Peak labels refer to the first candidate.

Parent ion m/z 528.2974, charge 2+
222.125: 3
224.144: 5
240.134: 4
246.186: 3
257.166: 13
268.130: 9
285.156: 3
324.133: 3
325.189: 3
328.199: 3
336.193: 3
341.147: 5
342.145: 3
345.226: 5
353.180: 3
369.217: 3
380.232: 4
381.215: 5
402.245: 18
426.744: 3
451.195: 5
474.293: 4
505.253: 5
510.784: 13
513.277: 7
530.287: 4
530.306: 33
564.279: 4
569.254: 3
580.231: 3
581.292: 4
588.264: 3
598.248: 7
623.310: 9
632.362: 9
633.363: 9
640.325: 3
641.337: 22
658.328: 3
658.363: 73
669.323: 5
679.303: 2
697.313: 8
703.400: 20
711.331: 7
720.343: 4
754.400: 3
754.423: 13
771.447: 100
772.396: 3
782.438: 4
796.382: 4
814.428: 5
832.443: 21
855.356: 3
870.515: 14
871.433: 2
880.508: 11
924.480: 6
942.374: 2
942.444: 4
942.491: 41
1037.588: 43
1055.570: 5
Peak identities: no ion series assigned
Putative peptide: no confident match

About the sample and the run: Proteolytic enzyme: trypsin. MS used: timsTOF Pro.